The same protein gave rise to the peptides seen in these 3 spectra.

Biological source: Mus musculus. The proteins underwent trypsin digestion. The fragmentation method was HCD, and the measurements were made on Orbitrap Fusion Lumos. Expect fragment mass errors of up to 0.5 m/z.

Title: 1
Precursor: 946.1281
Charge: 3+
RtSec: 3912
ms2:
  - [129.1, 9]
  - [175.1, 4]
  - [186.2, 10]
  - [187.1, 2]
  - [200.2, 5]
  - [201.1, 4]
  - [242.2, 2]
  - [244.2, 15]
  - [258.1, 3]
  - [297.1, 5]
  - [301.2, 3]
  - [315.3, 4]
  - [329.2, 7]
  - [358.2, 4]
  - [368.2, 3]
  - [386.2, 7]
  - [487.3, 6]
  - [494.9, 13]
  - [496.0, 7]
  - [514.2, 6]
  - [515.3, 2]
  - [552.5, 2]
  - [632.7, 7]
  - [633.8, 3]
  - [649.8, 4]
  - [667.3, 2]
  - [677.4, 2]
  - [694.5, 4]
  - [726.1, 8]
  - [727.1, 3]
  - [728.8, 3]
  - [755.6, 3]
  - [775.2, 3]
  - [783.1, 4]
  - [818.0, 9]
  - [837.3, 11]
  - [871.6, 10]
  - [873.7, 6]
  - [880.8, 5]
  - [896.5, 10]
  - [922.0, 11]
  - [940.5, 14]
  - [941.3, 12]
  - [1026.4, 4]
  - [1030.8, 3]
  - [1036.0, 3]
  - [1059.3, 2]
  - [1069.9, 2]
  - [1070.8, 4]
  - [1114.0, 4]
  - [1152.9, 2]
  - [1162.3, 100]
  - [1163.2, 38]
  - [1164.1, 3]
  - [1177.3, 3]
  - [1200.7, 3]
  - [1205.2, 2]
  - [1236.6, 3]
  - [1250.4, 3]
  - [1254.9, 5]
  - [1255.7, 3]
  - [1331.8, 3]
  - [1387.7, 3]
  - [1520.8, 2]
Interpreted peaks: 129.1 -> b2+; 175.1 -> y1+; 200.2 -> b3+; 244.2 -> y4++; 301.2 -> a4+; 329.2 -> b4+; 368.2 -> b5-H2O+; 386.2 -> b5+; 487.3 -> y4+; 494.9 -> y9++; 514.2 -> b6+; 515.3 -> b6+ 13C; 726.1 -> y13++; 818.0 -> y22+++; 896.5 -> y16++; 940.5 -> precursor-H2O+++; 1026.4 -> y18++; 1162.3 -> y21++; 1254.9 -> y23++; 1331.8 -> b26++
Best hit: GAAEGKPSSLFPEDSFIDSGEIDVGRR
Assignment confidence: 0.99

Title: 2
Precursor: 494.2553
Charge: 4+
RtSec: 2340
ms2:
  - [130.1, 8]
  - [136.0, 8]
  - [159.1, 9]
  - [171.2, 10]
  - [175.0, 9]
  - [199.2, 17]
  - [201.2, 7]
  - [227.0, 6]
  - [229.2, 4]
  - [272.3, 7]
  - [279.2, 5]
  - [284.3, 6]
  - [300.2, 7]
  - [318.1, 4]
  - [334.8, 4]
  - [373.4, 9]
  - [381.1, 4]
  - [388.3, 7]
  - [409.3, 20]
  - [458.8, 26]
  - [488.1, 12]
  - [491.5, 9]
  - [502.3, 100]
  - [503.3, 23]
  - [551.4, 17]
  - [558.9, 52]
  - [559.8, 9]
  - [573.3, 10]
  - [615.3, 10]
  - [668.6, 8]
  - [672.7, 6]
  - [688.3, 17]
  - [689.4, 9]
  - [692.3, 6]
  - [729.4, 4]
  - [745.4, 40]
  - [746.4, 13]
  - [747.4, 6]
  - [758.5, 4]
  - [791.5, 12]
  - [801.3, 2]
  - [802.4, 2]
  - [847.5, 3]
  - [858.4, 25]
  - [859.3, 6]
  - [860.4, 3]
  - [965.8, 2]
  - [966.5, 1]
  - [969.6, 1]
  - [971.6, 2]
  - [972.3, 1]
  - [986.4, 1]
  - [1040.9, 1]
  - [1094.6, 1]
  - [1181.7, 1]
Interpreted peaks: 175.0 -> y1+; 373.4 -> b7++; 388.3 -> y3+; 409.3 -> y7++; 458.8 -> y8++; 502.3 -> y9++; 503.3 -> y4+; 558.9 -> y10++; 672.7 -> y12++; 729.4 -> y6-NH3+; 745.4 -> b7+; 746.4 -> y6+; 747.4 -> y6+ 13C; 858.4 -> b8+; 859.3 -> b8+ 13C; 971.6 -> b9+
Best hit: DGRVTTDIISVANEDGRR
Assignment confidence: 0.99

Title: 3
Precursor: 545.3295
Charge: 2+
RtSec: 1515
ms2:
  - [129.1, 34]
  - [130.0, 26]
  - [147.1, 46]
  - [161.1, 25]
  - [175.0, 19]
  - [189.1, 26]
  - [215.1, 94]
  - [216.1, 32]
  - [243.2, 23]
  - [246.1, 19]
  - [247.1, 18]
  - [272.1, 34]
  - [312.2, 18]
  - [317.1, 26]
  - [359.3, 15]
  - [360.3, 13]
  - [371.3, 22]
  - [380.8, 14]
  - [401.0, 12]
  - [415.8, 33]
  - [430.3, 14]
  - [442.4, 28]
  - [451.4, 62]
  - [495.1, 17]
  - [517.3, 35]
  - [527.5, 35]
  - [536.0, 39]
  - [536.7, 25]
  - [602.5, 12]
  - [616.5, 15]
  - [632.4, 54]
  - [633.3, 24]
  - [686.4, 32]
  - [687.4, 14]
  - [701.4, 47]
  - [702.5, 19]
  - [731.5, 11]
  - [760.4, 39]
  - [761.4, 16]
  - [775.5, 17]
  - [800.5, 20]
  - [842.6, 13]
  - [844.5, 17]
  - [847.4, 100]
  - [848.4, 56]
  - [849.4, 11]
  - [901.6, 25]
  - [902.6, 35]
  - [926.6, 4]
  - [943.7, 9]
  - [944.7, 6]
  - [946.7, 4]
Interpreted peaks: 129.1 -> y1-H2O+; 147.1 -> y1+; 161.1 -> a2+; 189.1 -> b2+; 246.1 -> y2+; 272.1 -> b3-H2O+; 359.3 -> y3+; 371.3 -> b4-H2O+; 401.0 -> y7++; 451.4 -> y8++; 536.0 -> precursor-H2O++; 602.5 -> y5+; 616.5 -> b6+; 701.4 -> y6+; 702.5 -> y6+ 13C; 731.5 -> b7+; 800.5 -> y7+; 844.5 -> b8+; 901.6 -> y8+; 926.6 -> b9-NH3+; 943.7 -> b9+; 944.7 -> b9+ 13C
Best hit: STTVVKDLVK
Assignment confidence: 0.99

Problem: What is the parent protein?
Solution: Teneurin-4 (Tenm4, Q3UHK6).